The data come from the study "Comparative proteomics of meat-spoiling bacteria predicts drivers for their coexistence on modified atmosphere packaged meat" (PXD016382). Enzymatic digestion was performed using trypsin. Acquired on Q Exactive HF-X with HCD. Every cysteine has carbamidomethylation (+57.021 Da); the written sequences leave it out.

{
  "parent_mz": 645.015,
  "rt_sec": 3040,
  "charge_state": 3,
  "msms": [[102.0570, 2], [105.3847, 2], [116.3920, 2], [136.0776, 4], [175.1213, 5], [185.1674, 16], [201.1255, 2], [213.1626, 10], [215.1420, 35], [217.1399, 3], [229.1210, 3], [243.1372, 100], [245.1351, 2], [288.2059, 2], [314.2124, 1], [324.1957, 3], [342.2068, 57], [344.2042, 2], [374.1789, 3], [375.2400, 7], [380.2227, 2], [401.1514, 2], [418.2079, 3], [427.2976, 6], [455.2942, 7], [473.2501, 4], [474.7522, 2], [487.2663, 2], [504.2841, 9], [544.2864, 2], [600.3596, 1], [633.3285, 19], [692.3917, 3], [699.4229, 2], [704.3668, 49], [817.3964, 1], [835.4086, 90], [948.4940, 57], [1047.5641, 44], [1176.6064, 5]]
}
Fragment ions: immonium Y at 136.0776, y13²⁺ at 692.3917, y6 at 699.4229
Best match: EGYSLGNIDATIVAERPK (60%)
Neutral mass: 1932.023 Da